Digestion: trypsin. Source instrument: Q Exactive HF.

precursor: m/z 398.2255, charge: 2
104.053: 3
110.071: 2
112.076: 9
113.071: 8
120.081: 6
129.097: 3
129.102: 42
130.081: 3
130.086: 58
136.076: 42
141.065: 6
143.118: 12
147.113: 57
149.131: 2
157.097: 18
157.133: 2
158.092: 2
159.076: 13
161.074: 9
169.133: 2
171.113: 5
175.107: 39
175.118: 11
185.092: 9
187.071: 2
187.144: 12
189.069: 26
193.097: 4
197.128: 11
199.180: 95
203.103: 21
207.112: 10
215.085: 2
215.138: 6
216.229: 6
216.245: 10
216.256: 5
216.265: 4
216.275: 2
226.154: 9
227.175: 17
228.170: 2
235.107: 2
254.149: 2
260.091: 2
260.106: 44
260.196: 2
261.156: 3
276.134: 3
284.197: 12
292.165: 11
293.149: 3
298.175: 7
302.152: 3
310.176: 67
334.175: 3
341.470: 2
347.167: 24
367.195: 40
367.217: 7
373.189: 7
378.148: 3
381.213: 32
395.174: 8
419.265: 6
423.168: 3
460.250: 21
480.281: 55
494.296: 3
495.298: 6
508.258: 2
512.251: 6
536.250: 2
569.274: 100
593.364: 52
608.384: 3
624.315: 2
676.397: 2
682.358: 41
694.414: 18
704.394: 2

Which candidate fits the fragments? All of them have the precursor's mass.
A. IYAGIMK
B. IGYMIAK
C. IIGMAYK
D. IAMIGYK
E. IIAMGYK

Pick C, IIGMAYK. The b and y ions that match come to 2 for A, 4 for B, 8 for C, 5 for D and 6 for E.

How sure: confident, 99%
Fragment matches:
m/z 147.11: y1
m/z 310.18: y2
m/z 381.21: y3
m/z 512.25: y4
m/z 569.27: y5
m/z 682.36: y6
m/z 227.18: b2
m/z 284.20: b3
m/z 129.10: y1-H2O
m/z 130.09: y1-NH3
m/z 292.17: y2-H2O
m/z 293.15: y2-NH3
m/z 199.18: a2
m/z 143.12: IG-CO internal
m/z 161.07: GM-CO internal
m/z 171.11: IG internal
m/z 189.07: GM internal
m/z 207.11: AY-CO internal
m/z 235.11: AY internal
m/z 260.11: GMA internal
m/z 302.15: IGM internal
m/z 373.19: IGMA internal
m/z 423.17: GMAY internal
m/z 104.05: imm. M
m/z 136.08: imm. Y